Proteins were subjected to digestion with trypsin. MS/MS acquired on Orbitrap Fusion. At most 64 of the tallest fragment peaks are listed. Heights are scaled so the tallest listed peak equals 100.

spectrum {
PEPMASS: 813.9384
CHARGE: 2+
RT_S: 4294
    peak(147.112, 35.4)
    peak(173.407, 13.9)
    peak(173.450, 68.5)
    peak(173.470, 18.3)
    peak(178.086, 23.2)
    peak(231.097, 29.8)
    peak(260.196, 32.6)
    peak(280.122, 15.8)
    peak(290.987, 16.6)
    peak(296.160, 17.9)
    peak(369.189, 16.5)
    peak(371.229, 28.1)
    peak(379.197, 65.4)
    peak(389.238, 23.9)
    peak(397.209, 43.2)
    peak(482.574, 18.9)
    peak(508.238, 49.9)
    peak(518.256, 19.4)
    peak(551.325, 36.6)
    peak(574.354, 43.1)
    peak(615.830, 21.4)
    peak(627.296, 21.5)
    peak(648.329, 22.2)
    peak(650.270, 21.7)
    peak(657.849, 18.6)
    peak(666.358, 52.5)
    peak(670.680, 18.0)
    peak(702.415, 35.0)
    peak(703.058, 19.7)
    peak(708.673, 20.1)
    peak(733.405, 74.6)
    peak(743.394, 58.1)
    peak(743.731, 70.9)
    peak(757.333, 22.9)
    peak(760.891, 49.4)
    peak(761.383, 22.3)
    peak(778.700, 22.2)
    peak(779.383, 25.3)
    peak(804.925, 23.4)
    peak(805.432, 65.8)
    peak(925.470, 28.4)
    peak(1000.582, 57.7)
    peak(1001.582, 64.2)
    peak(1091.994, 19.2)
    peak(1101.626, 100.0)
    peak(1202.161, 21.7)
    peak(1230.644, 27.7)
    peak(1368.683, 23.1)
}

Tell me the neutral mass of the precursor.
In daltons, 1625.862, from (m/z − 1.00728) × 2.

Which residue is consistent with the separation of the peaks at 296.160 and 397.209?
Delta = 101.049; match: threonine (T) (residue mass 101.048).

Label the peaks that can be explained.
m/z 147.112: y(1)
m/z 260.196: y(2)
m/z 389.238: y(3)
m/z 574.354: y(5)
m/z 702.415: y(6)
m/z 1000.582: y(9)
m/z 1101.626: y(10)
m/z 551.325: y(10) 2+
m/z 615.830: y(11) 2+
m/z 666.358: y(12) 2+
m/z 296.160: b(3)
m/z 397.209: b(4)
m/z 627.296: b(6)
m/z 925.470: b(9)
m/z 371.229: y(3)-H2O
m/z 657.849: y(12)-NH3 2+
m/z 379.197: b(4)-H2O
m/z 508.238: b(5)-H2O
m/z 804.925: precursor-H2O 2+
m/z 805.432: precursor-NH3 2+
m/z 231.097: internal-TE
m/z 1001.582: y(9) 13C

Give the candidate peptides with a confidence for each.
[Gln->pyro-Glu]-QAITETGQIQGKEIK - 99%